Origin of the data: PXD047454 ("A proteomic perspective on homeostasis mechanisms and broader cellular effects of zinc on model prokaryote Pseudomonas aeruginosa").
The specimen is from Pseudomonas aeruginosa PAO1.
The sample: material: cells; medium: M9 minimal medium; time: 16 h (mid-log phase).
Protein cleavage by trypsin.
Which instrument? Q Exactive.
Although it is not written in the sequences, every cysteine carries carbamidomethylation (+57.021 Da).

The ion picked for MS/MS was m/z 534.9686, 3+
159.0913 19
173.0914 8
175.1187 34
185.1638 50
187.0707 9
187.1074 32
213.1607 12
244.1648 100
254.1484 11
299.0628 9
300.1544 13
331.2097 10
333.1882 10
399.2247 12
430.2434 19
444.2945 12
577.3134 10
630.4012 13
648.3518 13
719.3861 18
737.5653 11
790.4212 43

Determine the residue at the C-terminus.
Lysine [K].

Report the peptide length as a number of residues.
15 residues long.

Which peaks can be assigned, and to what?
159.0913: imm(W), 185.1638: a2, 187.0707: int(EG), 213.1607: b2, 244.1648: y2, 300.1544: int(EGI), 399.2247: b4, 430.2434: y3, 577.3134: y4, 648.3518: y5, 719.3861: y6, 790.4212: y7

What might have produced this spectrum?
LVEGISTLAAAFWPK
Certainty: very strong

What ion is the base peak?
The m/z 244.1648 peak is y2, meaning the last 2 residues (PK), charge 1+.

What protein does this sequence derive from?
Phosphoenolpyruvate synthase (ppsA, Q02KR1), residues 556 to 570.